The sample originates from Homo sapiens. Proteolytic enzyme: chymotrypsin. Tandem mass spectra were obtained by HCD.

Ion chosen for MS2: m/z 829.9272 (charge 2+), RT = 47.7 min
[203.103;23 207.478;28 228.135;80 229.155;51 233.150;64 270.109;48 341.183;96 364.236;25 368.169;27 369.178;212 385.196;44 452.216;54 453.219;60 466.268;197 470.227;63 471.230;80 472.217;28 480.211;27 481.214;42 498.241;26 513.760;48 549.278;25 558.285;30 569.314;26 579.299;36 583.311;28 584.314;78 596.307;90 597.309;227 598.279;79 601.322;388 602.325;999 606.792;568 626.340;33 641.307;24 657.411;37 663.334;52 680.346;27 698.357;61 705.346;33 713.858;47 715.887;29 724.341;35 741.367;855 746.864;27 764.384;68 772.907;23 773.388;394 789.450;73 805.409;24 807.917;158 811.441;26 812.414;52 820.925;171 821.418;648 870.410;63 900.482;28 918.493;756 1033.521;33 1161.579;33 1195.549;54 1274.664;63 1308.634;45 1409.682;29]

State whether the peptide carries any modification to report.
Yes, this peptide has deamidation on N10.

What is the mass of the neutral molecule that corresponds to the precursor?
The calculation (m/z − 1.00728) × 2 returns 1657.840 Da.

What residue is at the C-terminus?
L/I = leucine or isoleucine.

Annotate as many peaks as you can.
b6 = 741.37, y8 = 918.49, prec-NH3++ = 821.42, b10++ = 606.79, prec-H2O++ = 820.93, b10-NH3++ = 598.28, y7 = 789.45, b13++ = 764.38, y2 = 233.15, b7 = 870.41, y11 = 1274.66, b10-NH3 = 1195.55, b11++ = 663.33, b8++ = 513.76, b12++ = 713.86, b11-NH3 = 1308.63, b3 = 385.20, b6-NH3 = 724.34, y9 = 1033.52, b5 = 626.34, y10 = 1161.58, b12-NH3++ = 705.35, y12++ = 715.89, b12-NH3 = 1409.68, int(DERA) = 472.22, y8-H2O = 900.48, b3-NH3 = 368.17, b9++ = 549.28, int(TT) = 203.10, y13++ = 772.91

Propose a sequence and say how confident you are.
NNRLQDERAN[+0.9840]LTTL
Certainty: 0.99

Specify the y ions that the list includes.
y2, y7, y8, y9, y10, y11, y12 and y13.

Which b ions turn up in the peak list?
b3, b5, b6, b7, b8, b9, b10, b11, b12 and b13.

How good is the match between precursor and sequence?
With a calculated m/z of 829.9265, the error comes to +0.9 ppm.

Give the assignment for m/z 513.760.
m/z 513.760 represents b8++, namely the first 8 residues (NNRLQDER), charge 2+.